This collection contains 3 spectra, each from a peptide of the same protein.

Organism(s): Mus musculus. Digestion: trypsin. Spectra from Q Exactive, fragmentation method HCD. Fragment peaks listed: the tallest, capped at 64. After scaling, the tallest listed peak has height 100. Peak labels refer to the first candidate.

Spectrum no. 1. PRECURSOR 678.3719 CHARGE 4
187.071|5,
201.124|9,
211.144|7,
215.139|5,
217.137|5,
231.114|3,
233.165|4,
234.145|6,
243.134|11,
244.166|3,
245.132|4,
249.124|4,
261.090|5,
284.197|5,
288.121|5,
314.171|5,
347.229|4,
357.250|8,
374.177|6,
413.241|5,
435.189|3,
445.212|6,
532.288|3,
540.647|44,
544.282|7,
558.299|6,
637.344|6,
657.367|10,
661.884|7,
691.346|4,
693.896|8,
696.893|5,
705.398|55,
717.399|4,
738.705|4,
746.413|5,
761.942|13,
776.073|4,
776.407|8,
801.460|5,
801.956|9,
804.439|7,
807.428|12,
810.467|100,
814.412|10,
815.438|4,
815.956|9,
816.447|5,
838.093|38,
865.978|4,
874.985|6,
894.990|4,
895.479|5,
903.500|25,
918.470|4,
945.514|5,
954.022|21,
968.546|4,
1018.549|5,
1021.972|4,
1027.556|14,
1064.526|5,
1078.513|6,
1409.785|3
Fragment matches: y2 = 234.145, y3 = 347.229, y12++ = 661.884, y13 = 1409.785, y13++ = 705.398, y14++ = 761.942, y15++ = 810.467, y15+++ = 540.647, y16++ = 874.985, y17++ = 903.500, y18++ = 954.022, y19++ = 1027.556, b3 = 284.197, b4 = 413.241, b5 = 544.282, b6 = 657.367, b7 = 804.439, y13-NH3++ = 696.893, y15-H2O++ = 801.460, y15-NH3++ = 801.956, y16-H2O++ = 865.978, y17-NH3++ = 894.990, y18-NH3++ = 945.514, y19-H2O++ = 1018.549, int GE = 187.071, int IS = 201.124, int PI = 211.144, int LE-CO = 215.139, int ML-CO = 217.137, int FT-H2O = 231.114, int LE = 243.134, int ML = 245.132, int FT = 249.124, int EM = 261.090, int TGE = 288.121, int ALE = 314.171, int LEM = 374.177, int FTGE = 435.189, int ALEM = 445.212
ID: VALEMLFTGEPISAQEALRHGLISK, 0.99

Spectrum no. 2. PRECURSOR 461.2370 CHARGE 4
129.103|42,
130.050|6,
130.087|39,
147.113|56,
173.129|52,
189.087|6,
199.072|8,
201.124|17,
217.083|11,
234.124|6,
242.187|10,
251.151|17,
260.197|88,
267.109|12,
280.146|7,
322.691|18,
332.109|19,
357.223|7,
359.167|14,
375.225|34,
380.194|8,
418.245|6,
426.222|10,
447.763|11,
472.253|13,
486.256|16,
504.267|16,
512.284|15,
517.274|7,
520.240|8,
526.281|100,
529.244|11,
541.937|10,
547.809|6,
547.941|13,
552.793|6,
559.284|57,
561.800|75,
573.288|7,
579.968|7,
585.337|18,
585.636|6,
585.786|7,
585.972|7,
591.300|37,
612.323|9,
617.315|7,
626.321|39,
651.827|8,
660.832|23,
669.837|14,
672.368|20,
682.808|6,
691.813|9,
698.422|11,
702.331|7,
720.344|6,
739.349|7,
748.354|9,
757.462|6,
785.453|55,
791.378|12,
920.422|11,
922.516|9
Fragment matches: y1 = 147.113, y2 = 260.197, y3 = 375.225, y4 = 504.267, y5 = 591.300, y6 = 720.344, y7 = 791.378, y8 = 920.422, y9++ = 529.244, y10++ = 585.786, y14+++ = 547.941, y15+++ = 585.636, b2 = 201.124, b3 = 357.223, b5 = 559.284, b5++ = 280.146, b6 = 672.368, b7 = 785.453, b8 = 922.516, b9++ = 526.281, b10++ = 561.800, b11++ = 626.321, b12++ = 669.837, y1-H2O = 129.103, y1-NH3 = 130.087, y2-H2O = 242.187, y4-H2O = 486.256, y5-H2O = 573.288, y6-H2O = 702.331, y9-H2O++ = 520.240, b9-H2O++ = 517.274, b10-H2O++ = 552.793, b11-H2O++ = 617.315, b12-H2O++ = 660.832, a2 = 173.129, a7 = 757.462, int ES-CO = 189.087, int ES-H2O = 199.072, int ES = 217.083, int LH = 251.151, int HE = 267.109, int SED = 332.109, int RSD = 359.167, int LHE = 380.194, int LRSD = 472.253, y15+++ 13C = 585.972
ID: SLRSDILHEAESEDLK, 0.99

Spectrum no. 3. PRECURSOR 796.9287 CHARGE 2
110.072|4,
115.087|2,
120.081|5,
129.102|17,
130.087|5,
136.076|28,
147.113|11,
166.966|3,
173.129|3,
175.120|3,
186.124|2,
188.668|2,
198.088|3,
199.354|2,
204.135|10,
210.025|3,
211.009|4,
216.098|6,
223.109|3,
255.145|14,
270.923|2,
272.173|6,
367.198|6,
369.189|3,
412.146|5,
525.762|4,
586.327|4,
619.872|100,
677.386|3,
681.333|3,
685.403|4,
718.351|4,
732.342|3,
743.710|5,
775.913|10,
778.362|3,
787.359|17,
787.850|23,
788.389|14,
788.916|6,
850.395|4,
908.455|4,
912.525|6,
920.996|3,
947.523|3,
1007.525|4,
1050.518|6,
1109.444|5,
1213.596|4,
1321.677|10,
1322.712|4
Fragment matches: y1 = 175.120, y2 = 272.173, y5 = 586.327, y6 = 685.403, y8 = 912.525, y11++ = 619.872, y12++ = 677.386, b4 = 412.146, b6 = 681.333, b8 = 908.455, b9 = 1007.525, b12 = 1321.677, y2-NH3 = 255.145, y3-NH3 = 369.189, b7-NH3 = 778.362
ID: [Gln->pyro-Glu]-QQDGIRNIVLSNPR, 0.99

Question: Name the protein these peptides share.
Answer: Enoyl-CoA hydratase domain-containing protein 3, mitochondrial (Echdc3, Q9D7J9).

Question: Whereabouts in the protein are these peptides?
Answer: QQDGIRNIVLSNPR (52-65), SLRSDILHEAESEDLK (77-92), VALEMLFTGEPISAQEALRHGLISK (198-222).

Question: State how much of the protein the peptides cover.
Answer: Coverage = 55/300 residues = 18%.